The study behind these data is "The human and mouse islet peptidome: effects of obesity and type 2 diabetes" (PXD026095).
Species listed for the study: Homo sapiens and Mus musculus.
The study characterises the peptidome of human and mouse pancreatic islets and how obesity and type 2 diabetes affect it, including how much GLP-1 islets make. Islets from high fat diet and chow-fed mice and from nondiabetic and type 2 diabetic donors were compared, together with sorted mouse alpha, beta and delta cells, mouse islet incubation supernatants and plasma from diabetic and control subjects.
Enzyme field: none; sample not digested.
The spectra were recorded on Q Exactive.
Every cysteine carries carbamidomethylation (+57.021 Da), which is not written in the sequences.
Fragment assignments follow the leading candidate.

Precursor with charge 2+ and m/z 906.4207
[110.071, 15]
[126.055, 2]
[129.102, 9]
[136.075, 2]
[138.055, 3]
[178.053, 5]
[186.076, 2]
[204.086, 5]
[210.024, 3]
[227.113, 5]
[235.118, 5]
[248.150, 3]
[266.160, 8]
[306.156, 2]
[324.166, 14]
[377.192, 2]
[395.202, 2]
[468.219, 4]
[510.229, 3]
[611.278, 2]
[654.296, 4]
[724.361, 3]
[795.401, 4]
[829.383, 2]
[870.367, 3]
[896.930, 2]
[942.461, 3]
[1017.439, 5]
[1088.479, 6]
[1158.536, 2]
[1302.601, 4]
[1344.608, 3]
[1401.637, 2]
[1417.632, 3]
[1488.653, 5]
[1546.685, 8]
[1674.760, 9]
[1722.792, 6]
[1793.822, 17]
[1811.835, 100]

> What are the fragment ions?
227.11 (y2 +HA) | 324.17 (y3 +P) | 468.22 (y5 +GS) | 654.30 (y6 +W) | 870.37 (y8 +SE) | 1017.44 (y9 +F) | 1088.48 (y10 +A) | 1302.60 (y12 +TL) | 1417.63 (y13 +D) | 1546.69 (y14 +E) | 1674.76 (y15 +K) | 266.16 (b2 +HK) | 395.20 (b3 +E) | 510.23 (b4 +D) | 611.28 (b5 +T) | 724.36 (b6 +L) | 795.40 (b7 +A) | 942.46 (b8 +F) | 1158.54 (b10 +SE) | 1344.61 (b11 +W) | 1401.64 (b12 +G) | 1488.65 (b13 +S) | 1722.79 (b15 +PH) | 306.16 (y3-H2O) | 829.38 (y15-NH3++) | 248.15 (b2-H2O) | 377.19 (b3-H2O) | 1811.84 (precursor) | 235.12 (int. PH) | 110.07 (imm(H))

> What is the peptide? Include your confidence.
* HKEDTLAFSEWGSPHA, 0.99

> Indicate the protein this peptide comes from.
Pancreatic polypeptide prohormone (PPY, P01298, Homo sapiens), residues 69 to 84.

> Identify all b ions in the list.
b2, b3, b4, b5, b6, b7, b8, b10, b11, b12, b13 and b15.

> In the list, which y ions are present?
y2, y3, y5, y6, y8, y9, y10, y12, y13, y14 and y15.